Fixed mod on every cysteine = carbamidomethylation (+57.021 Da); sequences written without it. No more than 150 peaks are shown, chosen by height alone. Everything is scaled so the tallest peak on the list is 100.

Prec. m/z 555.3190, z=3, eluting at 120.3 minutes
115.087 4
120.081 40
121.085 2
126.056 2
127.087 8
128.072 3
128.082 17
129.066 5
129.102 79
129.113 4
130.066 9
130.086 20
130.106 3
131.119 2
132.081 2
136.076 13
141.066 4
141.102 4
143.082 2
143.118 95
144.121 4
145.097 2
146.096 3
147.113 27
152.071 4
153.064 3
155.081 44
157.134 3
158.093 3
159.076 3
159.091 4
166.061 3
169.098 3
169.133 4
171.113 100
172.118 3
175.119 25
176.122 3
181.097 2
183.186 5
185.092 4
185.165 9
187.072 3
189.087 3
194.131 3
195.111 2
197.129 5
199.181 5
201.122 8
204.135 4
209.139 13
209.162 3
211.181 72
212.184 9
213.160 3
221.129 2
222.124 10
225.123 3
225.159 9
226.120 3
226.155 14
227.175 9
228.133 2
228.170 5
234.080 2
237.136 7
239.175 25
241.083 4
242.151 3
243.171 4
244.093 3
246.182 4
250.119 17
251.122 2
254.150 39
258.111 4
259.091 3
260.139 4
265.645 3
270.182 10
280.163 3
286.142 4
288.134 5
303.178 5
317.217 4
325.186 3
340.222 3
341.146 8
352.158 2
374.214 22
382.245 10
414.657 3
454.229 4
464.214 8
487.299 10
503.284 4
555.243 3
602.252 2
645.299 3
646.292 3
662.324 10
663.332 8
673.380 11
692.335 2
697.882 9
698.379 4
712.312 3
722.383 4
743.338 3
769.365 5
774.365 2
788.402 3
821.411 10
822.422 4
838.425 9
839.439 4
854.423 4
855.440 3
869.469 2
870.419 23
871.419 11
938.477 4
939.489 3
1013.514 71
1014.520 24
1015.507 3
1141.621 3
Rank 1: AVVPGVKPQDWIAGAR (prob. 90%)
Mods: none; Formula: C76H122N22O20; Theoretical neutral mass: 1662.9206 Da; Error: +8.8 ppm; Explained intensity: 38%; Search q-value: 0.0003; Precursor neutral mass: 1662.935 Da
Marked peaks:
129.11 imm(R)
143.12 a2
144.12 a2 M+1
158.09 y1-NH3
159.09 imm(W)
171.11 b2
172.12 b2 M+1
175.12 y1
176.12 y1 M+1
242.15 int IAG
254.15 int VPG
270.18 b3
303.18 y3
341.15 int PQD
374.21 y4
382.25 int PGVK
487.30 y5
673.38 y6
697.88 y13++
698.38 y13++ M+1
788.40 y7
1013.51 y9
1014.52 y9 M+1
1141.62 y10

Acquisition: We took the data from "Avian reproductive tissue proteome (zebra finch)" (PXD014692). This sample is of Taeniopygia guttata origin. Sample conditions: run type: fraction series; extract: RIPA buffer protein extract, SDS-PAGE in-gel tryptic digest. The proteins had been digested by trypsin. Instrument: Q Exactive (fragmentation by HCD).